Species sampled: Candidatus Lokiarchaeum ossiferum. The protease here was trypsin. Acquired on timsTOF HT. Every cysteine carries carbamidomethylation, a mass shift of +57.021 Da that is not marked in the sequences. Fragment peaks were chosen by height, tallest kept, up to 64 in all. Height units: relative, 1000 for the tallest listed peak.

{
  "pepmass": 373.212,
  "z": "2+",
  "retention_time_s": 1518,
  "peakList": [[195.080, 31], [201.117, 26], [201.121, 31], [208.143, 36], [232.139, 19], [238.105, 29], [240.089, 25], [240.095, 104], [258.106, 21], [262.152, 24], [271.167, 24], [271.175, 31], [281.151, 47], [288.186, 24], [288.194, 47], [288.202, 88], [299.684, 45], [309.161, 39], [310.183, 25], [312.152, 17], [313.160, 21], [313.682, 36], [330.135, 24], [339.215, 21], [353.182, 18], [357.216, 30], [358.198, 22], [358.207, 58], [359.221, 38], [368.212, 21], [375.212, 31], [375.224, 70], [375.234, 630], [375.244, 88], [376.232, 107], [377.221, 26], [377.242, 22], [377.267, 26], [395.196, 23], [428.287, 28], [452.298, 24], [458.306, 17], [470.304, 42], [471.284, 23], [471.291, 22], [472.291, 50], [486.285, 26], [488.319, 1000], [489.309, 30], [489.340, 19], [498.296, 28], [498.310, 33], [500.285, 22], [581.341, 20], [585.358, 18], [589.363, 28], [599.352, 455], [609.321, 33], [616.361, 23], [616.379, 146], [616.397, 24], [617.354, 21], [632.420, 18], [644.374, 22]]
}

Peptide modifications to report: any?
No modification to report.

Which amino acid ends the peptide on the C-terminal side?
R = arginine.

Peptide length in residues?
The peptide has 7 residues.

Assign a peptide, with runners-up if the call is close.
GAELSLR [0.95]

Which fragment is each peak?
  488.319 y4
  375.234 y3
  599.352 y5-H2O
  240.095 b3-H2O
  288.202 y2
  358.207 y3-NH3
  470.304 y4-H2O
  201.121 int LS
  271.175 y2-NH3
  357.216 y3-H2O
  471.291 y4-NH3
  617.354 y5
  258.106 b3
  353.182 b4-H2O

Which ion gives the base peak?
m/z 488.319 = y4; the last 4 residues (LSLR), charge 1+.